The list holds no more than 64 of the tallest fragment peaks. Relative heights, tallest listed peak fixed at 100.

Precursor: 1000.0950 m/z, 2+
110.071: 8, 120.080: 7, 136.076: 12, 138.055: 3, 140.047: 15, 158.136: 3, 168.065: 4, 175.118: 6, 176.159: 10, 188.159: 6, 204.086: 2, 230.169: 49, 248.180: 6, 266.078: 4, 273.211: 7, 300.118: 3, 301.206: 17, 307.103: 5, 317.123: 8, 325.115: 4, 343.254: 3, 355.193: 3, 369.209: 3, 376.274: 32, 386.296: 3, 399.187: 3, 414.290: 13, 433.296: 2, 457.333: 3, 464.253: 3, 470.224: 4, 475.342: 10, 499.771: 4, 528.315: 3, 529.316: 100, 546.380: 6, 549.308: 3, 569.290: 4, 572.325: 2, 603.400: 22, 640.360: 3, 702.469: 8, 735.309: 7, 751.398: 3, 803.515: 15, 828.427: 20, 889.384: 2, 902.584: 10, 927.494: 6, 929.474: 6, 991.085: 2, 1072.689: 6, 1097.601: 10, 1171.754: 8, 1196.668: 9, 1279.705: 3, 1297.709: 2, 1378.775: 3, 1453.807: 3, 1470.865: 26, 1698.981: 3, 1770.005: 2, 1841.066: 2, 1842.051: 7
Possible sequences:
* (tmt)-ALDPSDVAVVTVGAVK(tmt) (99%)
Modified residues: a TMT 6/10/11-plex tag on the N-terminus and a TMT 6/10/11-plex tag on K16; Formula: C84[13C]8H157N19[15N]2O27; Explained intensity: 72%; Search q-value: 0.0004; Source protein: BIG2 domain-containing protein (NEMVEDRAFT_v1g243793, A7S9N9); Position in protein: 336-351; Organism: Nematostella vectensis; Neutral mass: 1998.175 Da; Residues the ladder does not order: P4-D6, A8-V9
Peak identities: 230.169: cleaved tag, 273.211: a1, 300.118: int. DPS, 301.206: b1, 376.274: y1, 386.296: a2, 399.187: int. PSDV, 414.290: b2, 457.333: y2-H2O, 470.224: int. PSDVA, 475.342: y2, 529.316: b3, 546.380: y3, 569.290: int. PSDVAV, 603.400: y4, 702.469: y5, 803.515: y6, 828.427: b6, 902.584: y7, 927.494: b7, 991.085: p-H2O^2, 1072.689: y9, 1097.601: b9, 1171.754: y10, 1196.668: b10, 1279.705: b11-H2O, 1297.709: b11, 1378.775: b12-H2O, 1453.807: b13, 1470.865: y13, 1698.981: y15

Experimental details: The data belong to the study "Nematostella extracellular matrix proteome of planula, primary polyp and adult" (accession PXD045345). The specimen is from Nematostella vectensis. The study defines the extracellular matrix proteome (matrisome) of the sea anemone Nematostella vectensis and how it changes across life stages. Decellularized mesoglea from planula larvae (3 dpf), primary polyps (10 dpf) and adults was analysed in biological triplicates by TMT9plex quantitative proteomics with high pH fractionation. Experimental condition: material: decellularized mesoglea (extracellular matrix). Proteins were subjected to digestion with trypsin. Spectra were acquired on Q Exactive.